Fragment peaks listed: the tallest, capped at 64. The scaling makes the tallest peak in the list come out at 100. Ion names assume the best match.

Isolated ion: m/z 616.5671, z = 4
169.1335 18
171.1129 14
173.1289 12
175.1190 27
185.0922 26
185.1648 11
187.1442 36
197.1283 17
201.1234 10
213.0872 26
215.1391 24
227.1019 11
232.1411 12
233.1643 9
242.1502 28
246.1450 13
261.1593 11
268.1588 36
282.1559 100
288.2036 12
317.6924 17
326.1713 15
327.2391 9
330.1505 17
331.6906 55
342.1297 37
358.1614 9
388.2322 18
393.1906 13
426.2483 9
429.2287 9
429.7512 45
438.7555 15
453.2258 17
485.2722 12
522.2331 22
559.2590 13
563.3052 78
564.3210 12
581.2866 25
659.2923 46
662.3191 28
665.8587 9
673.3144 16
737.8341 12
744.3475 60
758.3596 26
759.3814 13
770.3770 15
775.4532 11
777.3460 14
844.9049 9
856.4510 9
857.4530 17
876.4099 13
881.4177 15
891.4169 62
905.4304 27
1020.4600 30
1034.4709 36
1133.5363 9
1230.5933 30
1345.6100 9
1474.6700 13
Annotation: 175.1190 is y(1) | 393.1906 is y(3) | 522.2331 is y(4) | 659.2923 is y(5) | 330.1505 is y(5)++ | 758.3596 is y(6) | 905.4304 is y(7) | 1034.4709 is y(8) | 1133.5363 is y(9) | 1230.5933 is y(10) | 1345.6100 is y(11) | 673.3144 is y(11)++ | 1474.6700 is y(12) | 737.8341 is y(12)++ | 844.9049 is y(14)++ | 426.2483 is b(4) | 563.3052 is b(5) | 282.1559 is b(5)++ | 331.6906 is b(6)++ | 775.4532 is b(7) | 388.2322 is b(7)++ | 438.7555 is b(8)++ | 665.8587 is b(12)++ | 429.7512 is b(8)-H2O++ | 169.1335 is internal PV-CO | 185.0922 is internal DP-CO | 187.1442 is internal LT-CO | 197.1283 is internal PV | 213.0872 is internal DP | 215.1391 is internal LT | 326.1713 is internal PVE | 342.1297 is internal EDP | 358.1614 is internal IED
Likeliest peptide: TRPAHVLTIEDPVEFVHESMR
ID confidence: firm
Theoretical neutral mass: 2462.2376 Da; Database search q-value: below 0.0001; Order not fixed by the main ion series: T1-A4, S19-M20

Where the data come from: Biological source: Myxococcus xanthus DK 1622. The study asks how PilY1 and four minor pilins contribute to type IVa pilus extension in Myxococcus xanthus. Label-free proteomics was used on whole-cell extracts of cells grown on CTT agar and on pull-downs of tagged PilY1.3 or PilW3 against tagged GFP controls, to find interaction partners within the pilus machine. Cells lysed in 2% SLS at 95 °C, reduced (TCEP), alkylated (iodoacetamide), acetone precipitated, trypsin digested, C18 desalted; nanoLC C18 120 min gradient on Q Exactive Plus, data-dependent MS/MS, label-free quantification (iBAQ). The proteins underwent trypsin digestion.